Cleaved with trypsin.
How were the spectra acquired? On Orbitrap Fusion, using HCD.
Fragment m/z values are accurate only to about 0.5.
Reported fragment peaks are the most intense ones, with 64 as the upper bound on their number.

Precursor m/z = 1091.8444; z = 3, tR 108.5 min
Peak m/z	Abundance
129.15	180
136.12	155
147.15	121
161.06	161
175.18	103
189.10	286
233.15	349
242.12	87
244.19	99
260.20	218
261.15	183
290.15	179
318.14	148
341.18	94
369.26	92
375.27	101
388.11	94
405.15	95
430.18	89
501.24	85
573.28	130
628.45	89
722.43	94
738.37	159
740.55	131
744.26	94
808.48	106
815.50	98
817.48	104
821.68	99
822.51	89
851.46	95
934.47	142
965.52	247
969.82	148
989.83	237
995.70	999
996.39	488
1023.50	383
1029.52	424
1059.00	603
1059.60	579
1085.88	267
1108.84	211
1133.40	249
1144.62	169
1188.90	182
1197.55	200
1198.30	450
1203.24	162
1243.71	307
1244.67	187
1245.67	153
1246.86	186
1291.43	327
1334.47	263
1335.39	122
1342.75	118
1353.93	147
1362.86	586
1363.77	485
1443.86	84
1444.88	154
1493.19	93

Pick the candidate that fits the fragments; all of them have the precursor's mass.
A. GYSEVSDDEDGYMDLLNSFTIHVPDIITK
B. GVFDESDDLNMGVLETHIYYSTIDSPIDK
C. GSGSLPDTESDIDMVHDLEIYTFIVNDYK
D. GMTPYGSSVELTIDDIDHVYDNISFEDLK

Answer: D

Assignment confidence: near certain, 99%
Peak labels:
- y1-18, 129.15
- immonium Y, 136.12
- y1, 147.15
- a2, 161.06
- b2, 189.10
- y2-18, 242.12
- y2, 260.20
- b3, 290.15
- b4-18, 369.26
- y3, 375.27
- y6, 738.37
- y12^2+, 740.55
- y7, 851.46
- y8, 965.52
- y16^2+, 969.82
- y26^3+, 995.70
- y27^3+, 1029.52
- p-18^3+, 1085.88
- y19^2+, 1133.40
- y20^2+, 1197.55
- b22-18^2+, 1203.24
- y10, 1243.71
- y10 isotope, 1244.67
- y23^2+, 1334.47
- y11, 1342.75
- y24^2+, 1362.86
- y26^2+, 1493.19